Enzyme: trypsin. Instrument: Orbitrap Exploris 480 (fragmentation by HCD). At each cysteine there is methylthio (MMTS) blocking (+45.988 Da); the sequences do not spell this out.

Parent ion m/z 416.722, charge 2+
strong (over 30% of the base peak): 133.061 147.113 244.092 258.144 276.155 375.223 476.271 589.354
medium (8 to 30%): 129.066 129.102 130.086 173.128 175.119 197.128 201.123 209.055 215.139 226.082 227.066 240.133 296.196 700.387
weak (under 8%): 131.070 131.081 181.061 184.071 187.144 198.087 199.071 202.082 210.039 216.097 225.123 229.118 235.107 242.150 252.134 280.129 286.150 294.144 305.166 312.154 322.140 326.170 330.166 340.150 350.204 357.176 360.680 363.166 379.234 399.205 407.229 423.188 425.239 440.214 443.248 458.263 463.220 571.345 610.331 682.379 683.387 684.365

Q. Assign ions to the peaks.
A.
m/z 129.10: y1-H2O+
m/z 130.09: y1-NH3+
m/z 147.11: y1+
m/z 173.13: int TV-CO
m/z 187.14: int LT-CO
m/z 197.13: int LT-H2O
m/z 201.12: int TV
m/z 215.14: int LT
m/z 216.10: a2+
m/z 226.08: b2-H2O+
m/z 227.07: b2-NH3+
m/z 229.12: int VE
m/z 242.15: int QL
m/z 244.09: b2+
m/z 258.14: y2-H2O+
m/z 276.16: y2+
m/z 312.15: int TVE-H2O
m/z 330.17: int TVE
m/z 340.15: b3-NH3+
m/z 350.20: y6-H2O++
m/z 357.18: b3+
m/z 375.22: y3+
m/z 440.21: b4-H2O+
m/z 443.25: int LTVE
m/z 458.26: y4-H2O+
m/z 476.27: y4+
m/z 571.35: y5-H2O+
m/z 589.35: y5+
m/z 700.39: y6-NH3+

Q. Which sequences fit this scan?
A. DQLTVEK [98%]

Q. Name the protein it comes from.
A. monodehydroascorbate reductase (NADH) (AXG93_773s1090, A0A176W9S5), residues 270 to 276 (other genes whose proteins hold it: 1).

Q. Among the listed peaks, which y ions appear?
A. y1, y2, y3, y4 and y5.

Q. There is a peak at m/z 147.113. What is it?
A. You are looking at y1+ at m/z 147.113, which corresponds to the last residue (K), charge 1+.